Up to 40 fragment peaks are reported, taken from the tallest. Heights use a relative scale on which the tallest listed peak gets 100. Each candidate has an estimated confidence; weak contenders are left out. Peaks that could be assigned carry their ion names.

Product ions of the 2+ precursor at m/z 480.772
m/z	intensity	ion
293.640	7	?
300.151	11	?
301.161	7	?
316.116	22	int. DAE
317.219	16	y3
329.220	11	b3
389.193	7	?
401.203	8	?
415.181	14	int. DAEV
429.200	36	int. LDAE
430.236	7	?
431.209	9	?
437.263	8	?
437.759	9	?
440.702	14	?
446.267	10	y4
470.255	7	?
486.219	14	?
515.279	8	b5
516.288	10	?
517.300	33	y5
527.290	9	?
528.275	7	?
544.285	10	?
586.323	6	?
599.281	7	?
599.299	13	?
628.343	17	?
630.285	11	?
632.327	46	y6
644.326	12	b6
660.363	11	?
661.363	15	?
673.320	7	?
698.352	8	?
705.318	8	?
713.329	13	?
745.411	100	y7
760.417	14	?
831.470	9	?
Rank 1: SKLDAEVAK (confidence 99%)
Calculated monoisotopic mass: 959.5288 Da
Taxon: Homo sapiens
Precursor neutral mass: 959.529 Da
Residues whose order the peaks leave open: S1-K2, V7-K9

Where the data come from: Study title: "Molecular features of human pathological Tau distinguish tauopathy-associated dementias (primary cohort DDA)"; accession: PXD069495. Sampled organism(s): Homo sapiens. Experimental condition: material: cerebral cortex; clinical group: chronic traumatic encephalopathy; extract: sarkosyl-insoluble fraction. Peptides were produced with trypsin as the protease. The mass spectrometer used for acquisition was timsTOF Pro.